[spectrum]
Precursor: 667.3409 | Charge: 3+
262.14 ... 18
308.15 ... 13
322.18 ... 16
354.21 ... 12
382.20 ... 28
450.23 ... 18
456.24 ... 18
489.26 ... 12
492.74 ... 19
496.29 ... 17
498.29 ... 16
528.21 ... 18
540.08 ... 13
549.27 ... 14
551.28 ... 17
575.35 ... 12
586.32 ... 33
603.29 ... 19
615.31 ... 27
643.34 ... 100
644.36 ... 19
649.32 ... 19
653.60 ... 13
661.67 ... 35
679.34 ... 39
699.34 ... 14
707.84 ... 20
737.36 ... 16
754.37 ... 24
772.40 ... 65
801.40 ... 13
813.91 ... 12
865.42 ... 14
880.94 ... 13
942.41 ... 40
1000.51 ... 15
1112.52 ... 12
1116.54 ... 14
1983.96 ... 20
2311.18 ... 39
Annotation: 262.14 -> y2, 489.26 -> y4, 586.32 -> y5, 643.34 -> y6, 450.23 -> y8^2, 801.40 -> y14^2, 496.29 -> b5, 322.18 -> b6^2, 772.40 -> b7, 1000.51 -> b9, 551.28 -> b10^2, 615.31 -> b11^2, 679.34 -> b12^2, 707.84 -> b13^2, 754.37 -> y7-17, 549.27 -> y10-18^2, 382.20 -> b4-17, 699.34 -> b13-17^2, 661.67 -> prec-17^3
Call: KVGNPFELDTQQGPQVDK (0.99)
Calculated mass: 1999.0011 Da | Precursor mass error: -0.1 ppm | Share of listed intensity explained: 59% | Bonds covered: 11 of 17 | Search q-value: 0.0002 | Organism: Homo sapiens | Order not fixed by the main ion series: K1-N4, L8-D9, Q15-V16, D17-K18

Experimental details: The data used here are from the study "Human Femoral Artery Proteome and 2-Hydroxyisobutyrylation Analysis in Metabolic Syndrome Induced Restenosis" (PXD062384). The sample was sourced from Homo sapiens. Enzyme used for proteolysis: trypsin. Instrument = timsTOF Pro. Peaks come from MaxQuant's processed lists, in which most multiply charged fragments are given as 1+.